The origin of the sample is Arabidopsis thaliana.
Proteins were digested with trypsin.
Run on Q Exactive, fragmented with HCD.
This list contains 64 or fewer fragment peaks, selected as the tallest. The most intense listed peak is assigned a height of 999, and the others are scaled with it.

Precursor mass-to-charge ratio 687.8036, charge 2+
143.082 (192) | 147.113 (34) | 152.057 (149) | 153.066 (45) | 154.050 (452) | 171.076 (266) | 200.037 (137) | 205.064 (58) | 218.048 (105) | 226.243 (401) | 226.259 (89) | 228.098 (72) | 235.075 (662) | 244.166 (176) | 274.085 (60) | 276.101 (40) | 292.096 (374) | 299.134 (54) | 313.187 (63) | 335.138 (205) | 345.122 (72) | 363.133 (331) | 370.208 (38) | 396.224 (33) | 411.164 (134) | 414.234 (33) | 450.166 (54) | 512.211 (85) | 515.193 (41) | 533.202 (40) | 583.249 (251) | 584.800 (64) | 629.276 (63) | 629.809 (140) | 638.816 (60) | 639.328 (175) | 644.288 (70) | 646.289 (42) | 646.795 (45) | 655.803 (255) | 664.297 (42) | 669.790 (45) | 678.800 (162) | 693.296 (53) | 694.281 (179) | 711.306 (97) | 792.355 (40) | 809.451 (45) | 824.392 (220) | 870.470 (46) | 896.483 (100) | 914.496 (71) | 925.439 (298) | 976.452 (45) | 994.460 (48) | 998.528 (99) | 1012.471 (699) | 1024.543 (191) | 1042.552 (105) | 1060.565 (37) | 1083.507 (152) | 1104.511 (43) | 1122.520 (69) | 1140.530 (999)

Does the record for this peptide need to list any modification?
Yes; oxidation on M2 and phosphorylation on S11.

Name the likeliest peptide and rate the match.
1. SM[+15.9949]GASTLQATS[+79.9663]PK (confidence 99%)

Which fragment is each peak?
147.113 (y1+), 171.076 (b2-CH4SO+), 205.064 (int M[+15.9949]G), 228.098 (b3-CH4SO+), 235.075 (b2+), 244.166 (y2+), 274.085 (b3-H2O+), 276.101 (int M[+15.9949]GA), 292.096 (b3+), 299.134 (b4-CH4SO+), 313.187 (y3-H3PO4+), 335.138 (a4+), 345.122 (b4-H2O+), 363.133 (b4+), 411.164 (y3+), 414.234 (y4-H3PO4+), 450.166 (b5+), 512.211 (y4+), 533.202 (b6-H2O+), 583.249 (y5+), 638.816 (prec-H3PO4++), 644.288 (y12++), 646.289 (b7-H2O+), 655.803 (prec-CH4SO++), 664.297 (b7+), 678.800 (prec-H2O++), 693.296 (y6-H2O+), 694.281 (y6-NH3+), 711.306 (y6+), 792.355 (b8+), 824.392 (y7+), 914.496 (y9-H3PO4+), 925.439 (y8+), 994.460 (y9-H2O+), 1012.471 (y9+), 1042.552 (y11-H3PO4+), 1083.507 (y10+), 1122.520 (y11-H2O+), 1140.530 (y11+)

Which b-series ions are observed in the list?
b2, b3, b4, b5, b7 and b8.